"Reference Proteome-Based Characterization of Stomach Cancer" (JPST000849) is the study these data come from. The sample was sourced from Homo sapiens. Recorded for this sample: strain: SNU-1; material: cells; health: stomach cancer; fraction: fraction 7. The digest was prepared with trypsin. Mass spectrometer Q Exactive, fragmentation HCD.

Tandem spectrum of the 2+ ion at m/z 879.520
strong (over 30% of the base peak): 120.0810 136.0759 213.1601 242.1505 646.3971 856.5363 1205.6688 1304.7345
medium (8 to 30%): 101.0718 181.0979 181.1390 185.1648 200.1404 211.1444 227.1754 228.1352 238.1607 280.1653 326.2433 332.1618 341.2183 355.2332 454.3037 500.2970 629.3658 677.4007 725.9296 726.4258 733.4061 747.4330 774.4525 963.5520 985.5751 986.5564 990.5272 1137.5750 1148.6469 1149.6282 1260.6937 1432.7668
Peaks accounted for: 181.1390 = y1+, 238.1607 = y2+, 646.3971 = y6+, 856.5363 = y8+, 985.5751 = y9+, 1148.6469 = y10+, 1205.6688 = y11+, 1304.7345 = y12+, 213.1601 = b2+, 326.2433 = b3+, 454.3037 = b4+, 629.3658 = y6-NH3+, 185.1648 = a2+, 200.1404 = internal-QV-CO, 211.1444 = internal-PL, 227.1754 = internal-LI, 228.1352 = internal-QV, 242.1505 = internal-IQ, 341.2183 = internal-IQV, 355.2332 = internal-LIQ, 101.0718 = Imm-Q, 136.0759 = Imm-Y
Plausible peptides:
1. VLIQVGYEPLPPTIGR[Label:13C(6)] (0.99)
PTMs: a heavy SILAC label on R16; Formula: C76[13C]6H134N20O22; Theoretical neutral mass: 1757.0183 Da; Intensity explained: 71%; Backbone bonds with an ion: 10 of 15; Protein match: Mitochondrial carrier homolog 2 (MTCH2, Q9Y6C9); Residues: 26-41; Observed mass: 1757.025 Da; Order taken from the database: V1-L2, P9-L10, P11-I14